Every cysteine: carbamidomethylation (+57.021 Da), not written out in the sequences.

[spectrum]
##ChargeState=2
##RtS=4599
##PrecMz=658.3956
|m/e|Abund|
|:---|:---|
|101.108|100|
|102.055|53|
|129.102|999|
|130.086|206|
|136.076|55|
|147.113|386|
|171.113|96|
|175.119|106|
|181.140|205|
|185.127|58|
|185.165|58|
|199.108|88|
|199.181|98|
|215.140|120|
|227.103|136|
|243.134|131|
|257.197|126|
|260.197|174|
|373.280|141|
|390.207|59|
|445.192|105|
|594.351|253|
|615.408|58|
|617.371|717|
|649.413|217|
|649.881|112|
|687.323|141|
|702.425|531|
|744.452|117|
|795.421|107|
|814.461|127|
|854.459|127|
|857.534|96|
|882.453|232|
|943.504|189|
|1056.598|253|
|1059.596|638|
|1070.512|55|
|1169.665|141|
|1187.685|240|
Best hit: KKSDLEIELLK
How sure: 0.99
Formula: C59H106N14O19
Calculated monoisotopic mass: 1314.7759 Da
Precursor mass error: +0.6 ppm
Species: Homo sapiens
Measured neutral mass: 1314.777 Da
Identified fragments:
147.113 → y1
260.197 → y2
373.280 → y3
615.408 → y5
744.452 → y6
857.534 → y7
1059.596 → y9
1187.685 → y10
594.351 → y10++
257.197 → b2
814.461 → b7
943.504 → b8
1056.598 → b9
1169.665 → b10
129.102 → y1-H2O
130.086 → y1-NH3
101.108 → a1
649.881 → precursor-NH3++
215.140 → internal-LE-CO
243.134 → internal-LE
445.192 → internal-SDLE
102.055 → imm E

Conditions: Source species: Homo sapiens. Sample conditions: material: cultured cells; method: SILAC triplex (light, medium, heavy), Q Exactive HCD DDA; mixed cell types: embryonic stem cells, embryonic stem cell-derived MSC, bone marrow-derived MSC; extract: nuclear protein fraction; fraction: 6. The protease used was trypsin. Spectra were acquired by HCD fragmentation.